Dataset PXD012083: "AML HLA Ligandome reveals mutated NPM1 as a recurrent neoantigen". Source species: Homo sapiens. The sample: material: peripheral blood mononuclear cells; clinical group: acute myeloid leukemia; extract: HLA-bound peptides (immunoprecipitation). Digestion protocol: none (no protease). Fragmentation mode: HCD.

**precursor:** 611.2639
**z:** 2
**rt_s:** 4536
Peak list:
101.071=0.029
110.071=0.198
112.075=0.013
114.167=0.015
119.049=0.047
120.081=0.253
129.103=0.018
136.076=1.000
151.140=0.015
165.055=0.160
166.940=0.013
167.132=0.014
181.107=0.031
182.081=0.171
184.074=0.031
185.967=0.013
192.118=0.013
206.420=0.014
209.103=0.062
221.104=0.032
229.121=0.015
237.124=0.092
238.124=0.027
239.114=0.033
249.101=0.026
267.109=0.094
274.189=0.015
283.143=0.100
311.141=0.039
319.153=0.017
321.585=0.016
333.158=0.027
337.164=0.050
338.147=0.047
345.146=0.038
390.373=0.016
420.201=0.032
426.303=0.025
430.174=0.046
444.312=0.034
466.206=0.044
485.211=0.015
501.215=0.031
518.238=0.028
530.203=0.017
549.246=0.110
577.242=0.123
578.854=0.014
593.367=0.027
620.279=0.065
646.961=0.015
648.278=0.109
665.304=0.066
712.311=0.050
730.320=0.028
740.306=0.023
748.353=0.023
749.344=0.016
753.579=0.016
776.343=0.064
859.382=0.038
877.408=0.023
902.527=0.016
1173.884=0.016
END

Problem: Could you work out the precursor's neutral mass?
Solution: Applying (m/z − 1.00728) × 2 yields 1220.513 Da.

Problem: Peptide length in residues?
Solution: It has 9 residues.

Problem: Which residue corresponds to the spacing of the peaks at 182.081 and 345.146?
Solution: Peak-to-peak difference 163.065; matches tyrosine (Y), residue mass 163.063.

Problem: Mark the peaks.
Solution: 182.08 -> y1 +Y, 345.15 -> y2 +Y, 311.14 -> b2 +FY, 577.24 -> b4 +EH, 648.28 -> b5 +A, 776.34 -> b6 +Q, 859.38 -> b7-H2O, 283.14 -> a2, 549.25 -> a4, 181.11 -> int HA-CO, 209.10 -> int HA, 239.11 -> int EH-CO, 249.10 -> int EH-H2O, 267.11 -> int EH, 337.16 -> int HAQ, 338.15 -> int EHA, 430.17 -> int YEH, 466.21 -> int EHAQ, 501.22 -> int YEHA, 101.07 -> immonium Q, 110.07 -> immonium H, 120.08 -> immonium F, 136.08 -> immonium Y

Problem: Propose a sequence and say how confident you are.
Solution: FYEHAQTYY [confident]

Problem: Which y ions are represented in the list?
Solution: y1 and y2.